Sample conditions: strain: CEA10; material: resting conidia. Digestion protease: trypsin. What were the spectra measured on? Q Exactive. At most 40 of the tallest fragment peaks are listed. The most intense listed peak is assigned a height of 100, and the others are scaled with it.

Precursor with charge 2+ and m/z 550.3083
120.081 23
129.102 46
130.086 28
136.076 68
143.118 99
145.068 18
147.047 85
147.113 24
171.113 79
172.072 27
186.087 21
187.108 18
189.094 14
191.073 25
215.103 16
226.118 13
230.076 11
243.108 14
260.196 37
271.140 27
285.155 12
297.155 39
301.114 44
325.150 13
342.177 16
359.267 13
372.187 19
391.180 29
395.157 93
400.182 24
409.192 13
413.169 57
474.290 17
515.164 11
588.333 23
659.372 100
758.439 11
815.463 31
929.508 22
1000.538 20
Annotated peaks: y1 = 147.113, y2 = 260.196, y3 = 359.267, y4 = 474.290, y5 = 588.333, y6 = 659.372, y7 = 758.439, y8 = 815.463, y9 = 929.508, y10 = 1000.538, b2 = 171.113, b3 = 285.155, b4 = 342.177, y1-H2O = 129.102, y1-NH3 = 130.086, b4-NH3 = 325.150, a2 = 143.118, int. NG = 172.072, int. AN = 186.087, int. DV-CO = 187.108, int. DV = 215.103, int. ND = 230.076, int. ANG = 243.108, int. NGV = 271.140, int. AND = 301.114, int. VAND = 400.182
Candidate peptides:
1. VANGVANDVLK | near certain, 99%
Modified residues: none | Chemical formula: C47H82N14O16 | Theoretical neutral mass: 1098.6033 Da | Matched intensity: 61% | Bond coverage: 10 of 10 | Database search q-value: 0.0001 | From protein: Uncharacterized protein (AFUA_4G09310, Q4WPH8) | Residues: 186-196 | Measured neutral mass: 1098.602 Da